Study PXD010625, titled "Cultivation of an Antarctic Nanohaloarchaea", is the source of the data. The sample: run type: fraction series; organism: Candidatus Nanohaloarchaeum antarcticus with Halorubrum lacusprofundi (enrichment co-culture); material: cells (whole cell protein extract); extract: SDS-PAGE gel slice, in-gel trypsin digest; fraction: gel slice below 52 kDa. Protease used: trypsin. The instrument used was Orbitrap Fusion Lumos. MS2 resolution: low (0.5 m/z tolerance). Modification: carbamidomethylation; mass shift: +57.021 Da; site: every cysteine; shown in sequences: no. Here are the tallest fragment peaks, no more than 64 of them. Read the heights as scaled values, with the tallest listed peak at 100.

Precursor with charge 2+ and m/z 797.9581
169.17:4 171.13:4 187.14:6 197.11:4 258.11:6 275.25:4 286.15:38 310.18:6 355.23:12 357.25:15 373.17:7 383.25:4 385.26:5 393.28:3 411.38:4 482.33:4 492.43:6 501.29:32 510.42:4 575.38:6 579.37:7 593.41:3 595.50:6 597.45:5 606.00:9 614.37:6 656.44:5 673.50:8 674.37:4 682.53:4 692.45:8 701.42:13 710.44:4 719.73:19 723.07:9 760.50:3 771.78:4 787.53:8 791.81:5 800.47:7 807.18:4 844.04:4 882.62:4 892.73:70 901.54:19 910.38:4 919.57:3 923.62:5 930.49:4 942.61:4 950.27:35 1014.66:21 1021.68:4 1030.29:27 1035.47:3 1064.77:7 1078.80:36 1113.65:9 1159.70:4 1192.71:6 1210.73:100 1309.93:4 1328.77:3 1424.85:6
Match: VADVPVLTVSLPEKQ
Confidence: 0.99
Formula: C72H123N17O23; Neutral mass: 1593.902 Da; Stretches of unproven order: V1-A2, P12-E13, K14-Q15
Ions assigned:
b2 171.13
y2 275.25
b3 286.15
a4 357.25
b4 385.26
b5 482.33
y4 501.29
y11(2+) 606.00
y5 614.37
y6 701.42
y7 800.47
y8 901.54
y9 1014.66
y10 1113.65
y11-H2O 1192.71
y11 1210.73
y12 1309.93
y13 1424.85